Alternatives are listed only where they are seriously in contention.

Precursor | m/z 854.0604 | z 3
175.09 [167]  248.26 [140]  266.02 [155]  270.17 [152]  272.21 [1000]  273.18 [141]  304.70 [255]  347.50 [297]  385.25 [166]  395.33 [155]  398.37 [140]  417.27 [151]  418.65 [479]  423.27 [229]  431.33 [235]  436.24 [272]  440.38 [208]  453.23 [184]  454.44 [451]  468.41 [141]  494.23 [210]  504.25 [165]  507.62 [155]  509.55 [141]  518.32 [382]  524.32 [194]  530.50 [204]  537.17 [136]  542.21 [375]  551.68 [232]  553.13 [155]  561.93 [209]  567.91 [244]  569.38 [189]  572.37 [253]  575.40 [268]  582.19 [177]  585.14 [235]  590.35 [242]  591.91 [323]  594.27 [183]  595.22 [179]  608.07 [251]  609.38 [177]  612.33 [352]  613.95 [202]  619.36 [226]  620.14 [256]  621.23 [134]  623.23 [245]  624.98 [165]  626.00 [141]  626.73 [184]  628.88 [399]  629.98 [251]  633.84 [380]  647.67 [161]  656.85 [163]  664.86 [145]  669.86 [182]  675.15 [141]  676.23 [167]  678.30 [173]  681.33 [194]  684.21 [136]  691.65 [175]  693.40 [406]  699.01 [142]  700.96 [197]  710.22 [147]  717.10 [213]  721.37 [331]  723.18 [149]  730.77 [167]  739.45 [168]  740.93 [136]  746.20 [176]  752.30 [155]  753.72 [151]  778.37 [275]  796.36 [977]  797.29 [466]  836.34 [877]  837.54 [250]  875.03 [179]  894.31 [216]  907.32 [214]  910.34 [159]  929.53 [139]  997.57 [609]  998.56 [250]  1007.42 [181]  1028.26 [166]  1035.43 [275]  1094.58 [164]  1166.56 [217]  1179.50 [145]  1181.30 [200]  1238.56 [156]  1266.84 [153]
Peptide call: REHANIDAQSGSQASNPSATVS(+79.97)PR
How sure: fairly high
Precursor mass error: +5.1 ppm; Protein match: NAD-dependent protein deacetylase sirtuin-2 (Sirt2, Q5RJQ4); Residues: 309-332; Protein's organism: Rattus norvegicus; Neutral mass: 2559.159 Da; Order not shown by the fragments: R1-A4, A14-N16, A19-S22
Fragment annotation: y1 175.09, y2 272.21, b5++ 304.70, b7++ 418.65, b8++ 454.44, b4 494.23, b9++ or b15+++ 518.32, b10++ 561.93, y6-H3PO4 612.33, b12++ 633.84, y12++ 647.67, y6 710.22, b6 721.37, y8-H3PO4 or b23+++ 796.36, y7 797.29, b7 836.34, y8 894.31, b8 907.32, y9-H3PO4 910.34, a9 1007.42, b9 1035.43, y11 1166.56, b11 1179.50

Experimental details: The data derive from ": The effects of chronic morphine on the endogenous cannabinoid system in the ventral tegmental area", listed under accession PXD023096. The sample comes from Rattus norvegicus. Conditions of this sample: strain: Sprague Dawley; material: ventral tegmental area tissue; extract: RIPA lysate, SDS-PAGE in-gel trypsin digest. Instrument of acquisition: Orbitrap Fusion Lumos. MS2 resolution: low (0.5 m/z tolerance).